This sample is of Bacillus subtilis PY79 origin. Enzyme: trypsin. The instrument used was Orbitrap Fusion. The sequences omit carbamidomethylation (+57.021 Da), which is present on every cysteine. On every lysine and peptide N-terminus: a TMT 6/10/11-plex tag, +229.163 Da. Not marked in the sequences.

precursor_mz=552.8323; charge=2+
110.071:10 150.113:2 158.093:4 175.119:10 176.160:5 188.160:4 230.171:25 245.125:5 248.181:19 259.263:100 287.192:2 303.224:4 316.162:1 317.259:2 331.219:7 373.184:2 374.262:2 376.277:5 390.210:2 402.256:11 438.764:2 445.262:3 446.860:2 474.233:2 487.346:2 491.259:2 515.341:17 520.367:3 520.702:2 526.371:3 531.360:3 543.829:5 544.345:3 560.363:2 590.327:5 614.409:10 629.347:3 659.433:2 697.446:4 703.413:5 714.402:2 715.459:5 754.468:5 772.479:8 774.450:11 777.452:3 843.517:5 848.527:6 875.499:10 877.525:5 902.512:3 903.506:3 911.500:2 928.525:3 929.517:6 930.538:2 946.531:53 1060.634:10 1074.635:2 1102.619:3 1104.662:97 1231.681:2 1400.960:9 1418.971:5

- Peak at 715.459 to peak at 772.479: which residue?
  The separation is 57.020, consistent with glycine (G) at residue mass 57.021.

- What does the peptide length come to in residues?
  Length: 9 residues.

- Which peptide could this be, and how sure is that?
  * TAIVTGASR (prob. 99%)

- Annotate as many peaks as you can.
  158.093 (y1-NH3+), 175.119 (y1+), 230.171 (tag ion), 245.125 (y2-NH3+), 303.224 (a1+), 316.162 (y3-NH3+), 331.219 (b1+), 373.184 (y4-NH3+), 374.262 (a2+), 390.210 (y4+), 402.256 (b2+), 474.233 (y5-NH3+), 487.346 (a3+), 491.259 (y5+), 515.341 (b3+), 543.829 (prec-H2O++), 590.327 (y6+), 614.409 (b4+), 697.446 (b5-H2O+), 703.413 (y7+), 715.459 (b5+), 754.468 (b6-H2O+), 772.479 (b6+), 774.450 (y8+), 843.517 (b7+), 1104.662 (prec+)

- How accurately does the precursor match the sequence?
  The error is -0.1 ppm relative to the theoretical m/z of 552.8324.

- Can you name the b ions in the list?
  b1, b2, b3, b4, b5, b6 and b7.